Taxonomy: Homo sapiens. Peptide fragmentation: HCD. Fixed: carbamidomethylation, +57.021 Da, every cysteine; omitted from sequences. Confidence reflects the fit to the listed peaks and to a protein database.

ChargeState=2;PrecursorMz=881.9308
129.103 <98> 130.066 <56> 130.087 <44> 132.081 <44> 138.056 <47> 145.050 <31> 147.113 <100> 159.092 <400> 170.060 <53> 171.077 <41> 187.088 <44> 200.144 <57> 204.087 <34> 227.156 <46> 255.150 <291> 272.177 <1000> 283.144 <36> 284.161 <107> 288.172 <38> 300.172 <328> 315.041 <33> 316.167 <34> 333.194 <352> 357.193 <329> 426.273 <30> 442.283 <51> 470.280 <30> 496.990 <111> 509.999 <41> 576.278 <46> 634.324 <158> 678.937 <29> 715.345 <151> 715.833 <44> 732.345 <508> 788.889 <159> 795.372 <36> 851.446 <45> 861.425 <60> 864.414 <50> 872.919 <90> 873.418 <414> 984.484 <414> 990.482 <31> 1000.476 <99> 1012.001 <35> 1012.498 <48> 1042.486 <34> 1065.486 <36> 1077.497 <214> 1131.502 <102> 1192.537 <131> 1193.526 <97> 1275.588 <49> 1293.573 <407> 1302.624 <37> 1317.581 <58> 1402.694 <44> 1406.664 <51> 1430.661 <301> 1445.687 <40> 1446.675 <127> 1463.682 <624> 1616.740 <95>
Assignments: 147.113 (y1 +K), 333.194 (y2 +W), 576.278 (y4 +NE), 861.425 (y6 +RE), 1077.497 (y8 +SE), 1192.537 (y9 +D), 1293.573 (y10 +T), 1406.664 (y11 +L), 1463.682 (y12 +G), 732.345 (y12^2), 788.889 (y13^2 +I), 300.172 (b2 +WI), 357.193 (b3 +G), 470.280 (b4 +L), 1430.661 (b12), 715.833 (b12^2), 1616.740 (b13 +W), 129.103 (y1-H2O), 130.087 (y1-NH3), 316.167 (y2-NH3), 1445.687 (y12-H2O), 272.177 (a2), 442.283 (a4), 872.919 (precursor-H2O^2), 873.418 (precursor-NH3^2), 159.092 (imm W)
Top candidate: WIGLTDSERENEWK [0.99]
Modified residues: none
Chemical formula: C78H115N21O26
Calculated mass: 1761.8322 Da
Mass error: +8.4 ppm
Protein: Collectin-12 (COLEC12, Q5KU26)
Organism: Homo sapiens
Observed mass: 1761.847 Da